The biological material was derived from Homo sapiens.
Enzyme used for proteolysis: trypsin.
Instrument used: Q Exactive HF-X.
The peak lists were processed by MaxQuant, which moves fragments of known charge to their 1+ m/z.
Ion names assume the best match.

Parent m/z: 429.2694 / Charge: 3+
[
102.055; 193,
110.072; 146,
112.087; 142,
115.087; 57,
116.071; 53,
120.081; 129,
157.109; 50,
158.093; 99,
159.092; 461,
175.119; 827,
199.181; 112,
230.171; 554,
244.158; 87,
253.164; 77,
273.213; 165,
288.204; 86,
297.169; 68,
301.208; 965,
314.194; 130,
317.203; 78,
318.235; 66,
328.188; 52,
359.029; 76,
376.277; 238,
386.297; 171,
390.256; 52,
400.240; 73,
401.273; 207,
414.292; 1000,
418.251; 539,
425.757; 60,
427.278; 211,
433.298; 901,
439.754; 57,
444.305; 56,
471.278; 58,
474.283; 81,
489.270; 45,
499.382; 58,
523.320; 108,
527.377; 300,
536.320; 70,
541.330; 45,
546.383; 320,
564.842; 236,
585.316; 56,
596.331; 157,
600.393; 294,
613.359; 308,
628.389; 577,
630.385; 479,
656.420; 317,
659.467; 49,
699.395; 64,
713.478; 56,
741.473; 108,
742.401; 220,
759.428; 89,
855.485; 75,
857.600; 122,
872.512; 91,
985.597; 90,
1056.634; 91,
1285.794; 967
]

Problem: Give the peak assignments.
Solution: 102.055 -> imm E; 112.087 -> imm R-17; 157.109 -> y1-18; 158.093 -> y1-17; 159.092 -> imm W; 175.119 -> y1; 230.171 -> intact tag; 273.213 -> a1; 301.208 -> b1; 314.194 -> y2-17; 386.297 -> a2; 414.292 -> b2; 427.278 -> y3-17; 444.305 -> y3; 499.382 -> a3; 527.377 -> b3; 585.316 -> int EWIR; 613.359 -> y4-17; 630.385 -> y4; 656.420 -> b4; 742.401 -> y5-17; 759.428 -> y5; 855.485 -> y6-17; 872.512 -> y6; 985.597 -> y7; 1285.794 -> precursor

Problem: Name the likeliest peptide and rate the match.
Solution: (+229.16)-ALIEWIRR
Match probability: 0.99